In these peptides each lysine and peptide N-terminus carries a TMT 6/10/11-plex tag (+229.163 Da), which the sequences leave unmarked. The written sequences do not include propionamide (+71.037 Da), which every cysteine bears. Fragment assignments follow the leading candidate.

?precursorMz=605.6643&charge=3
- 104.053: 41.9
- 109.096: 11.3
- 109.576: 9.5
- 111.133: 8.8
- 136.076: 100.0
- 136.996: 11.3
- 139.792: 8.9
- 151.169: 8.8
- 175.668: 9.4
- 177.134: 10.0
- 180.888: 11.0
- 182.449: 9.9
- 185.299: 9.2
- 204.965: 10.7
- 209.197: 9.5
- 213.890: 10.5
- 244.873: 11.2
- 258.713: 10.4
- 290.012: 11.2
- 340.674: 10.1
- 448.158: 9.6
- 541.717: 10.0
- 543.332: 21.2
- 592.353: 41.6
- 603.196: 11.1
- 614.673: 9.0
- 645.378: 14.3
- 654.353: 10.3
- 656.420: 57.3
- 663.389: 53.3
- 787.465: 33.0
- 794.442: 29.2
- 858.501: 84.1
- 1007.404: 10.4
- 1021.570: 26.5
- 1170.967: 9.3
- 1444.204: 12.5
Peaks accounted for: 592.353 y3 +SKE, 663.389 y4 +A, 794.442 y5 +M, 543.332 b3 +VVD, 656.420 b4 +L, 787.465 b5 +M, 858.501 b6 +A, 1021.570 b7 +Y, 645.378 y4-H2O, 104.053 imm M, 136.076 imm Y
Ranked matches:
1. VVDLMAYMASKE, probability 0.99
Elemental formula: C75[13C]8H137N15[15N]2O23S2
Error: -0.7 ppm
Explained intensity: 66%
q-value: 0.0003
Stretches of unproven order: V1-D3, S10-E12

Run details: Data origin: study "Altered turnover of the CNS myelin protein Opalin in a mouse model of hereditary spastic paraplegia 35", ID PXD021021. The sample was sourced from Mus musculus. Myelin purified from brain by sucrose gradient; acetone precipitation, DTT reduction, acrylamide alkylation, trypsin digestion, TMTsixplex labelling, OFFGEL fractionation (12 fractions), StageTip desalting; Easy-nLC C18 60 min gradient, Orbitrap Velos HCD top10. Sample conditions: material: brain myelin; mixed conditions: wild type and FA2H knockout at 6, 13 and 17 months. The digesting enzyme was trypsin. Run on LTQ Orbitrap Velos. Peaks come from MaxQuant's processed lists, in which most multiply charged fragments are given as 1+.